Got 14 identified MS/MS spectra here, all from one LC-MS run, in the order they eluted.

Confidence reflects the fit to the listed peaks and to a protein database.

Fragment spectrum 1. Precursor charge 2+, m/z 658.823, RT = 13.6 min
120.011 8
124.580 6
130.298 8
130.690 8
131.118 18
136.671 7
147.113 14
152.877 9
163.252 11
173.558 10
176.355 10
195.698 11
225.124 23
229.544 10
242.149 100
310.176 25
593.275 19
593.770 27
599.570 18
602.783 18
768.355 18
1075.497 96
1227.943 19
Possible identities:
1) IQFGGHTEHYK - 90%
Fragment ions:
| m/z | ion |
|---|---|
| 147.113 | y1 |
| 225.124 | b2-NH3 |
| 242.149 | b2 |
| 310.176 | y2 |
| 593.275 | y10-H2O++ |
| 593.770 | y10-NH3++ |
| 1075.497 | y9 |

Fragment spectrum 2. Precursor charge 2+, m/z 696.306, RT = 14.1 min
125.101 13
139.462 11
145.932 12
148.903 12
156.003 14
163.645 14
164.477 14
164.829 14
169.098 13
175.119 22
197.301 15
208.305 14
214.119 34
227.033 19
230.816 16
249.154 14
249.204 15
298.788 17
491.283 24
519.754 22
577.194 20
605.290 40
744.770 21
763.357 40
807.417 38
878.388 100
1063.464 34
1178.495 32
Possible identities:
1) VNDGQDSASDEVR - 99%
Fragment ions:
| m/z | ion |
|---|---|
| 175.119 | y1 |
| 214.119 | b2 |
| 605.290 | y5 |
| 763.357 | y7 |
| 878.388 | y8 |
| 1063.464 | y10 |
| 1178.495 | y11 |

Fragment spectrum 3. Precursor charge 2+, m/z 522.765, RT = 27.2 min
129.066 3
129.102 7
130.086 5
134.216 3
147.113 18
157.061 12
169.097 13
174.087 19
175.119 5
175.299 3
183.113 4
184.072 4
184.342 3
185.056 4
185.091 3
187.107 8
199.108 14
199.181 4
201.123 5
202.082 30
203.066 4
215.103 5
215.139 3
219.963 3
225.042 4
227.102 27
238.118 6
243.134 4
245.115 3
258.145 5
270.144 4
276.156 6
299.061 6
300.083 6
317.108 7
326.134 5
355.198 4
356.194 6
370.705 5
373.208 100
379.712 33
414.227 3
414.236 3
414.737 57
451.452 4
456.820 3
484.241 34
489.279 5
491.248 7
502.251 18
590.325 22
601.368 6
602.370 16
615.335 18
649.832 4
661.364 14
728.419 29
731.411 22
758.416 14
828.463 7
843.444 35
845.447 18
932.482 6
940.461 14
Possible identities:
1) NSDLIEPEK - 99%
Fragment ions:
| m/z | ion |
|---|---|
| 129.102 | y1-H2O |
| 130.086 | y1-NH3 |
| 147.113 | y1 |
| 174.087 | a2 |
| 184.072 | b2-H2O |
| 185.056 | b2-NH3 |
| 199.108 | int. EP-CO |
| 202.082 | b2 |
| 203.066 | int. SD |
| 215.139 | int. IE-CO |
| 227.102 | int. EP |
| 243.134 | int. IE |
| 258.145 | y2-H2O |
| 276.156 | y2 |
| 300.083 | b3-NH3 |
| 317.108 | b3 |
| 355.198 | y3-H2O |
| 373.208 | y3 |
| 484.241 | y4-H2O |
| 502.251 | y4 |
| 615.335 | y5 |
| 728.419 | y6 |
| 843.444 | y7 |

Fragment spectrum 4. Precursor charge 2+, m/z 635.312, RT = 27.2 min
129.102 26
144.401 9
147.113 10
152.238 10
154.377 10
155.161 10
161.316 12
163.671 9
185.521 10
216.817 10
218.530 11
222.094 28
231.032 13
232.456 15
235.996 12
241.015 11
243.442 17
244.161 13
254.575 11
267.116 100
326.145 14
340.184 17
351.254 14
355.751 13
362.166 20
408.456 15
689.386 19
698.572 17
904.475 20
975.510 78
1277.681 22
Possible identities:
1) MYAGGTTQAEIK - 90%
Fragment ions:
| m/z | ion |
|---|---|
| 129.102 | y1-H2O |
| 147.113 | y1 |
| 267.116 | a2 |
| 689.386 | y6 |
| 904.475 | y9 |
| 975.510 | y10 |

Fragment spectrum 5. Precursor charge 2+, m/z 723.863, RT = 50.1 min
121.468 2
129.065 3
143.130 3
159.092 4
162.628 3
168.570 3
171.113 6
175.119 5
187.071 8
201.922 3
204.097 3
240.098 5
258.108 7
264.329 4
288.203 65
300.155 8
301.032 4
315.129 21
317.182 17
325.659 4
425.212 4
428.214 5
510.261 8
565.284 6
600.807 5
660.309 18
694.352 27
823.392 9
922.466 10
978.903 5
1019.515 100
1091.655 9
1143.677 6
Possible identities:
1) IGEQPVEGYADIR - 99%
Fragment ions:
| m/z | ion |
|---|---|
| 171.113 | b2 |
| 175.119 | y1 |
| 187.071 | int. GE |
| 240.098 | int. EQ-H2O |
| 258.108 | int. EQ |
| 288.203 | y2 |
| 300.155 | b3 |
| 315.129 | int. GEQ |
| 428.214 | b4 |
| 510.261 | y9++ |
| 565.284 | y10-H2O++ |
| 694.352 | y6 |
| 823.392 | y7 |
| 922.466 | y8 |
| 1019.515 | y9 |

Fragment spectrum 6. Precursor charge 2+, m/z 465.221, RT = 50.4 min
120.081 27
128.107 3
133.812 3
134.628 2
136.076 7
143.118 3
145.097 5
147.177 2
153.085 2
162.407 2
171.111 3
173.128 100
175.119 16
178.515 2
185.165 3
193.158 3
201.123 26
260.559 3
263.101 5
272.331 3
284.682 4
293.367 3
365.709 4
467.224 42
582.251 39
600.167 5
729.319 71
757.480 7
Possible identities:
1) SLFDYER - 98%
Fragment ions:
| m/z | ion |
|---|---|
| 120.081 | imm. F |
| 136.076 | imm. Y |
| 173.128 | a2 |
| 175.119 | y1 |
| 201.123 | b2 |
| 263.101 | int. FD |
| 467.224 | y3 |
| 582.251 | y4 |
| 729.319 | y5 |

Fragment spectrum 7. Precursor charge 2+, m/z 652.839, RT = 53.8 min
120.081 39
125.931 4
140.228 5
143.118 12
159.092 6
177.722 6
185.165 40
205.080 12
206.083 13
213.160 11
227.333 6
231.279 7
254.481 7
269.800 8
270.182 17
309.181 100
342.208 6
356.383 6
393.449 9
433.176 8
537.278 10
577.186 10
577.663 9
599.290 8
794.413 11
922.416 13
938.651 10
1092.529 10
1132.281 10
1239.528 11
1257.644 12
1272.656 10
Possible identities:
1) VLGIDM(ox)GAM(ox)PLR - 90%
Fragment ions:
| m/z | ion |
|---|---|
| 185.165 | a2 |
| 213.160 | b2 |
| 270.182 | b3 |
| 433.176 | int. GIDM(ox) |
| 922.416 | y8 |
| 1092.529 | y10 |

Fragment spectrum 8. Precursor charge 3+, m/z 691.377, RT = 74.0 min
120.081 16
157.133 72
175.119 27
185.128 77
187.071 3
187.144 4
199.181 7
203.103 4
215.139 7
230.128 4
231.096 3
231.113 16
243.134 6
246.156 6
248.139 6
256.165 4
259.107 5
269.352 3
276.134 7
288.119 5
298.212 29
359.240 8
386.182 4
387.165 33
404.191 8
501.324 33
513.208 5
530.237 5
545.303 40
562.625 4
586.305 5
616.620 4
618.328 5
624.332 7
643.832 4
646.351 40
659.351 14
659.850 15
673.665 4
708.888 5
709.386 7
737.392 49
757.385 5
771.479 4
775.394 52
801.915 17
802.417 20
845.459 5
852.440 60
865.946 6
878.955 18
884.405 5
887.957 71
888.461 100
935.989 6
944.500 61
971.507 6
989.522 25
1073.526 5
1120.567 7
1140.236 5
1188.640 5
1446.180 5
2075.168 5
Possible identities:
1) ALLATEGVNLEFTPDGIRR - 99%
Fragment ions:
| m/z | ion |
|---|---|
| 120.081 | imm. F |
| 157.133 | a2 |
| 175.119 | y1 |
| 185.128 | b2 |
| 187.071 | int. EG |
| 203.103 | int. TE-CO |
| 215.139 | int. LE-CO |
| 231.096 | int. TE |
| 243.134 | int. LE |
| 288.119 | int. TEG |
| 298.212 | b3 |
| 501.324 | y4 |
| 659.351 | y11++ |
| 659.850 | y11++ M+1 |
| 708.888 | y12++ |
| 709.386 | y12++ M+1 |
| 737.392 | y13++ |
| 801.915 | y14++ |
| 802.417 | y14++ M+1 |
| 852.440 | y15++ |
| 878.955 | y16-H2O++ |
| 887.957 | y16++ |
| 888.461 | y16++ M+1 |
| 935.989 | y17-NH3++ |
| 944.500 | y17++ |

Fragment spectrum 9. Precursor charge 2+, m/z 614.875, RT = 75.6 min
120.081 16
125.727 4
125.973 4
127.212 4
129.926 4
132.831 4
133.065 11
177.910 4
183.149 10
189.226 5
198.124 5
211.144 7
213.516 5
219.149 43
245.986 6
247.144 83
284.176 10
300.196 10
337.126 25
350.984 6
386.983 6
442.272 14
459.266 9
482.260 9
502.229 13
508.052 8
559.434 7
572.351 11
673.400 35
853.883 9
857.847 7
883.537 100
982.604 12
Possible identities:
1) VFVPLTIGGGIR - 90%
Fragment ions:
| m/z | ion |
|---|---|
| 120.081 | imm. F |
| 183.149 | int. PL-CO |
| 211.144 | int. PL |
| 219.149 | a2 |
| 247.144 | b2 |
| 442.272 | y9++ |
| 459.266 | y5 |
| 572.351 | y6 |
| 673.400 | y7 |
| 883.537 | y9 |
| 982.604 | y10 |

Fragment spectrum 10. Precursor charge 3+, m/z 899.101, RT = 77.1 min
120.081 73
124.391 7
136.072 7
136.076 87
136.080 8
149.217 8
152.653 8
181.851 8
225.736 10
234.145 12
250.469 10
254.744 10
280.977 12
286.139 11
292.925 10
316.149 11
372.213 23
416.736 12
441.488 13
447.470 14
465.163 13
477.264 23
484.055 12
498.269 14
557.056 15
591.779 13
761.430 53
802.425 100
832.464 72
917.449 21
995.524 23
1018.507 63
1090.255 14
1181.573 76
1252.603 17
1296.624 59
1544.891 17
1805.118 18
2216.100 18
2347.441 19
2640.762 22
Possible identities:
1) RLGAYTVAYADDFAYTDPIDGSVSK - 90%
Fragment ions:
| m/z | ion |
|---|---|
| 120.081 | imm. F |
| 136.076 | imm. Y |
| 234.145 | y2 |
| 286.139 | int. IDG |
| 372.213 | b7-H2O++ |
| 416.736 | b8++ |
| 465.163 | int. YADD |
| 477.264 | y5 |
| 498.269 | b9++ |
| 761.430 | b7 |
| 802.425 | y8 |
| 832.464 | b8 |
| 917.449 | y9 |
| 995.524 | b9 |
| 1018.507 | y10 |
| 1181.573 | b11 |
| 1252.603 | y12 |
| 1296.624 | b12 |

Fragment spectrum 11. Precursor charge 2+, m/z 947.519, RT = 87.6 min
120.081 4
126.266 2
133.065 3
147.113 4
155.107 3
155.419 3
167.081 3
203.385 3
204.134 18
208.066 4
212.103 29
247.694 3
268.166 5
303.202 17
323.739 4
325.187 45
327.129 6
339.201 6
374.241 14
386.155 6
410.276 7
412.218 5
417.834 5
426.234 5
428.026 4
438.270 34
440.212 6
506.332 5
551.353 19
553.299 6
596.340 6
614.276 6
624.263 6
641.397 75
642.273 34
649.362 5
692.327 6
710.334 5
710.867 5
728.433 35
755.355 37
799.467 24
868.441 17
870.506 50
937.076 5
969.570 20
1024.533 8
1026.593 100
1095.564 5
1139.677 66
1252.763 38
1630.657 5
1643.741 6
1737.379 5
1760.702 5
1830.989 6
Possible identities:
1) SDDPNLLLGVAASPGLAVGK - 99%
Fragment ions:
| m/z | ion |
|---|---|
| 147.113 | y1 |
| 204.134 | y2 |
| 212.103 | int. PN |
| 268.166 | int. PGL |
| 303.202 | y3 |
| 325.187 | int. PNL |
| 327.129 | int. DPN |
| 339.201 | int. PGLA |
| 374.241 | y4 |
| 438.270 | int. PNLL |
| 440.212 | int. DPNL |
| 551.353 | int. PNLLL |
| 614.276 | a6 |
| 624.263 | b6-H2O |
| 641.397 | y7 |
| 642.273 | b6 |
| 728.433 | y8 |
| 755.355 | b7 |
| 799.467 | y9 |
| 868.441 | b8 |
| 870.506 | y10 |
| 969.570 | y11 |
| 1024.533 | b10 |
| 1026.593 | y12 |
| 1095.564 | b11 |
| 1139.677 | y13 |
| 1252.763 | y14 |

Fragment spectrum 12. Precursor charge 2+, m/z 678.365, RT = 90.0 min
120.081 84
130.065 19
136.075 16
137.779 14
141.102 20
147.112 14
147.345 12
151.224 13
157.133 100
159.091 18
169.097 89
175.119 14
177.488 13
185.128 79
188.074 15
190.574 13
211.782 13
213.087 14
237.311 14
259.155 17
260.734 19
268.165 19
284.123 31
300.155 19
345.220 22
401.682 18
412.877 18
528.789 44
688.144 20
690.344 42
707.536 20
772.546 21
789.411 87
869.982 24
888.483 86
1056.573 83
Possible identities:
1) ALDPAVVEDWLK - 99%
Fragment ions:
| m/z | ion |
|---|---|
| 141.102 | int. PA-CO |
| 147.112 | y1 |
| 157.133 | a2 |
| 159.091 | imm. W |
| 169.097 | int. PA |
| 185.128 | b2 |
| 213.087 | int. DP |
| 268.165 | int. PAV |
| 284.123 | int. DPA |
| 300.155 | b3 |
| 528.789 | y9++ |
| 690.344 | y5 |
| 789.411 | y6 |
| 888.483 | y7 |
| 1056.573 | y9 |

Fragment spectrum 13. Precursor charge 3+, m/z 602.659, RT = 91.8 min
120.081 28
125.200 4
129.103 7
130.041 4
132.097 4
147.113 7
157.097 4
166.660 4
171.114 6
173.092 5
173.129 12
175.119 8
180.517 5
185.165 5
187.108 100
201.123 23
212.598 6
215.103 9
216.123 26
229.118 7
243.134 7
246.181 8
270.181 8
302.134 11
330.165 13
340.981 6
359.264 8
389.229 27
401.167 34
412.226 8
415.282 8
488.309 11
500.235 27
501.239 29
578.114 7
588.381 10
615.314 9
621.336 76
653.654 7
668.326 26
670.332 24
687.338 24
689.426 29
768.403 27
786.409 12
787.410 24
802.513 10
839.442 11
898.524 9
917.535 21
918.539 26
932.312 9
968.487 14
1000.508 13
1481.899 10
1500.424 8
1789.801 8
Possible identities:
1) GVLAVMPGIEAFPYSVR - 90%
Fragment ions:
| m/z | ion |
|---|---|
| 120.081 | imm. F |
| 129.103 | a2 |
| 157.097 | b2 |
| 175.119 | y1 |
| 270.181 | b3 |
| 615.314 | int. PGIEAF |
| 621.336 | y5 |
| 768.403 | y6 |
| 839.442 | y7 |
| 968.487 | y8 |

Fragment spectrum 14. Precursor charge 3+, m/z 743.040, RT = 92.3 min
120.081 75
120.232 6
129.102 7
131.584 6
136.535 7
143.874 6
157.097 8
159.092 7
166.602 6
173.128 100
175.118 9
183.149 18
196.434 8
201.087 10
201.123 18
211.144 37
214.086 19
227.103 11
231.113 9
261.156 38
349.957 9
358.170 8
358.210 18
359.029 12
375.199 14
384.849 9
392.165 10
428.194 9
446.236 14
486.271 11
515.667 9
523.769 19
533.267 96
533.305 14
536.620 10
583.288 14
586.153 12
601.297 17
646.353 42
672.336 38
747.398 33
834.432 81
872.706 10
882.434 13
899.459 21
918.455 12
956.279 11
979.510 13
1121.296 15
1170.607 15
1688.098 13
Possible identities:
1) TVPLFQDALNFM(ox)STLSANGGK - 90%
Fragment ions:
| m/z | ion |
|---|---|
| 120.081 | imm. F |
| 129.102 | y1-H2O |
| 173.128 | a2 |
| 183.149 | int. PL-CO |
| 201.123 | b2 |
| 211.144 | int. PL |
| 261.156 | y3 |
| 358.170 | y4-NH3 |
| 358.210 | int. PLF |
| 375.199 | y4 |
| 446.236 | y5 |
| 486.271 | int. PLFQ |
| 533.267 | y6 |
| 601.297 | int. PLFQD |
| 646.353 | y7 |
| 672.336 | int. PLFQDA |
| 747.398 | y8 |
| 834.432 | y9 |

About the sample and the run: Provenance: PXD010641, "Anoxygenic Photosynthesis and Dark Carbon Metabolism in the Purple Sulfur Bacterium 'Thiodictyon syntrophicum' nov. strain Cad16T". Sample organism: Candidatus Thiodictyon syntrophicum str. Cad16. Purple sulfur bacterium str. Cad16T cultures were incubated in dialysis bags in the Lake Cadagno chemocline for three months. Samples were taken during day (light) and night (dark) to compare the proteome by label-free quantitative proteomics. Recorded for this sample: strain: Cad16T; genome: GCA_002813775.1; material: cells from in situ dialysis bag culture; medium: autotrophic Pfennig's medium II; setting: Lake Cadagno chemocline, in situ. The protease here was trypsin. MS instrument: Q Exactive | fragmentation: HCD.